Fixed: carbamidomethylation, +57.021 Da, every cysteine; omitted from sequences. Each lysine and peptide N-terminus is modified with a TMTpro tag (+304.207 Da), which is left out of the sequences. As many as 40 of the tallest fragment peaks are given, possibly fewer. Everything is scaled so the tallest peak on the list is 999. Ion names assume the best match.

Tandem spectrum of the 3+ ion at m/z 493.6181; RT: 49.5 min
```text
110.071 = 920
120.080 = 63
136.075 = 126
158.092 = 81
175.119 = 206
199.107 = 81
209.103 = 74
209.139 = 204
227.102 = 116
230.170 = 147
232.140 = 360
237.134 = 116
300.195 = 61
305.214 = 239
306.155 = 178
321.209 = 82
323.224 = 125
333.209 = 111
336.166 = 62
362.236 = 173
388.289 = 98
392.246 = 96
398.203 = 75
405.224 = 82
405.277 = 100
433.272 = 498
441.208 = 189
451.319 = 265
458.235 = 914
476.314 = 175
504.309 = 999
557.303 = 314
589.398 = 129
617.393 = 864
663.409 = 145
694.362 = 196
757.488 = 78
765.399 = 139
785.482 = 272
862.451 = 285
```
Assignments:
m/z 504.309: b3
m/z 110.071: imm. H
m/z 458.235: y4
m/z 617.393: b4
m/z 433.272: b2
m/z 232.140: y2
m/z 557.303: y5
m/z 862.451: y8
m/z 785.482: b6
m/z 305.214: whole tag
m/z 175.119: y1
m/z 209.139: int HV-28
m/z 694.362: y6
m/z 441.208: y4-17
m/z 306.155: int PAH
m/z 476.314: a3
m/z 362.236: b1
m/z 765.399: y7
m/z 589.398: a4
m/z 227.102: int PE
m/z 237.134: int HV
m/z 405.277: a2
m/z 405.224: int PAHV
m/z 158.092: y1-17
m/z 199.107: int PE-28
m/z 757.488: a6
m/z 209.103: int AH
Best hit: GAALPAHVPEGR 99%
Modified residues: only the fixed ones
Formula: C59[13C]7H108N18[15N]2O18
Calculated monoisotopic mass: 1477.8326 Da
Error: -0.1 ppm
Matched intensity: 85%
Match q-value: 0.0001
Protein match: Methionine synthase reductase (Mtrr, Q8C1A3)
Taxon: Mus musculus
Precursor neutral mass: 1477.832 Da

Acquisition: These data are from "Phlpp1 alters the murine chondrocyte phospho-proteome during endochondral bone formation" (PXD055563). The sample originates from Mus musculus. Sample conditions: material: chondrocytes; extract: total protein (unenriched); fraction: 11. Cleaved with trypsin. Data were collected on Orbitrap Fusion Lumos.